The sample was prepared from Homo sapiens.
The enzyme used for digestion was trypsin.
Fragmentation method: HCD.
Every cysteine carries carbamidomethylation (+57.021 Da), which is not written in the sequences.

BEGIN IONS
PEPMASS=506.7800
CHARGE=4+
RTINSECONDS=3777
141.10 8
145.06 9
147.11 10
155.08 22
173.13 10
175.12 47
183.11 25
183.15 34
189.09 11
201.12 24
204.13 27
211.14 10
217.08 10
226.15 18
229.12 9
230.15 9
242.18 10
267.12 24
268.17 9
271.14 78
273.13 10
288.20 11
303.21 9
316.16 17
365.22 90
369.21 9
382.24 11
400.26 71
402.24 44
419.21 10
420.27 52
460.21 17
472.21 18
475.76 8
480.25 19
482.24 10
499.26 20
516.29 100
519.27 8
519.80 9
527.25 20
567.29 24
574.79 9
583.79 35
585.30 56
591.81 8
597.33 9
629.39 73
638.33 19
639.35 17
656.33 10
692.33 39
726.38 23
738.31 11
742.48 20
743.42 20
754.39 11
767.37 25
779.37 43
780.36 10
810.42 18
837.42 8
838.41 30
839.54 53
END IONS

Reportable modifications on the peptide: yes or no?
Yes; deamidation on Q1.

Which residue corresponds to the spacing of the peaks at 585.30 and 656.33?
The distance between the peaks is 71.03, which fits the residue mass of alanine (A), 71.04.

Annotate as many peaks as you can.
y1 (147.11), y2 (204.13), y3 (303.21), y4 (400.26), y6 (629.39), y7 (742.48), y8 (839.54), y8++ (420.27), b5 (585.30), b6 (656.33), y4-H2O (382.24), y10-NH3++ (519.80), b5-H2O (567.29), b6-H2O (638.33), b7-H2O (767.37), b8-H2O (838.41), internal DRAE (472.21)

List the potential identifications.
#1 Q[+0.9840]ALDRAEALSEPLTKPVGK, 0.98